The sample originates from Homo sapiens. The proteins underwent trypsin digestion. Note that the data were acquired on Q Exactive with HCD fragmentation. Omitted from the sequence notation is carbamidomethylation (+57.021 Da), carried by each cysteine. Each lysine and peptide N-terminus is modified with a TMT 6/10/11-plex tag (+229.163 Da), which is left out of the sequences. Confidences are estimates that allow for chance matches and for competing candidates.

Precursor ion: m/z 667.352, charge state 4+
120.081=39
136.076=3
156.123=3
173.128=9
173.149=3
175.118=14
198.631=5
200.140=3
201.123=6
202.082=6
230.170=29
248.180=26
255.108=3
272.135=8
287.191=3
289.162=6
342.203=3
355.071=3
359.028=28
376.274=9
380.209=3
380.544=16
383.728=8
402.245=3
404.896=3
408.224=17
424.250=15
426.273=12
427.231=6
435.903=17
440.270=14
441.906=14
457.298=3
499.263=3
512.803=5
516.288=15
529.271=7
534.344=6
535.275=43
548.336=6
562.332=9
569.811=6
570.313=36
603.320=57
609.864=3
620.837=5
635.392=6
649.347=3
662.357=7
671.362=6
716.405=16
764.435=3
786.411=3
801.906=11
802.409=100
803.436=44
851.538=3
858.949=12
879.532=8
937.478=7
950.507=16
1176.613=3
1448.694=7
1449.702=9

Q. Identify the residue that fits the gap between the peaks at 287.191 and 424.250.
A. The match is histidine (H): gap 137.059, residue mass 137.059.

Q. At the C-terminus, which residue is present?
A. Arginine, symbol R.

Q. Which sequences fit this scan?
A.
1. GHQDKDTTFDLFSISNINR (99%)

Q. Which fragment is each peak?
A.
120.081 immonium F
173.128 int. SI-28
175.118 y(1)
201.123 int. SI
202.082 int. SN
230.170 intact tag
272.135 y(2)-17
287.191 b(1)
289.162 y(2)
342.203 b(5)^3
380.544 b(6)^3
402.245 y(3)
424.250 b(2)
499.263 y(4)-17
512.803 b(5)^2
516.288 y(4)
535.275 b(10)^3
570.313 b(6)^2
603.320 y(5)
620.837 b(7)^2
662.357 b(8)-18^2
671.362 b(8)^2
716.405 y(6)
786.411 y(7)-17
802.409 b(10)^2
803.436 y(7)
858.949 b(11)^2
950.507 y(8)

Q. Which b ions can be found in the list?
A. b1, b2, b5, b6, b7, b8, b10 and b11.

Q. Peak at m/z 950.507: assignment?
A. That peak, m/z 950.507, is y(8): the last 8 residues (FSISNINR), charge 1+.

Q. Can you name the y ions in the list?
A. y1, y2, y3, y4, y5, y6, y7 and y8.